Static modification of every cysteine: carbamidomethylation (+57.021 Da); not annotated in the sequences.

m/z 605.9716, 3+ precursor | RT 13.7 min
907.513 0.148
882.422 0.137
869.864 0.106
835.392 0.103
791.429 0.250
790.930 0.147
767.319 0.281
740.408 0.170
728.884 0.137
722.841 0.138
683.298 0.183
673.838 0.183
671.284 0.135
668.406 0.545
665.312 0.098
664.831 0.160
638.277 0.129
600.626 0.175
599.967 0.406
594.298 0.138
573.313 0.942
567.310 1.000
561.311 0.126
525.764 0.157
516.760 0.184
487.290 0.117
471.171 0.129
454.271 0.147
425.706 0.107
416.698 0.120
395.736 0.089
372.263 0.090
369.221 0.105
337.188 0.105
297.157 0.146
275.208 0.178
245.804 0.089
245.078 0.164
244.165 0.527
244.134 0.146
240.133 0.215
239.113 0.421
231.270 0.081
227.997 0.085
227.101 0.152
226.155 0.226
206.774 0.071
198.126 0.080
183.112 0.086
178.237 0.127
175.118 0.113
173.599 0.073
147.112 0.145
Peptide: HTETVDKGLS[+79.9663]PAQKPK [99%]
Share of listed intensity explained: 57%; Cleavages seen: 6 of 15; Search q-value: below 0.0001; Order not shown by the fragments: H1-T2, E3-D6, K7-S10, P11-Q13
Peak annotations:
567.310  y10++
573.313  precursor-H3PO4+++
668.406  y6
244.165  y2
239.113  b2
599.967  precursor-H2O+++
791.429  y15-H3PO4++ 13C
226.155  y2-H2O
673.838  b13-H3PO4++
683.298  b6
740.408  y14-H3PO4++
525.764  b10-H3PO4++
790.930  y15-H3PO4++
454.271  y9-H3PO4++
297.157  internal PAQ
147.112  y1
425.706  b8-H2O++
369.221  y7-H3PO4++
372.263  y3

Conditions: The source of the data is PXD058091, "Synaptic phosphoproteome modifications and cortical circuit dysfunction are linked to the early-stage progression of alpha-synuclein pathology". The biological material was derived from Mus musculus. Protein cleavage by trypsin. Recorded with HCD fragmentation (instrument: Orbitrap Fusion Lumos).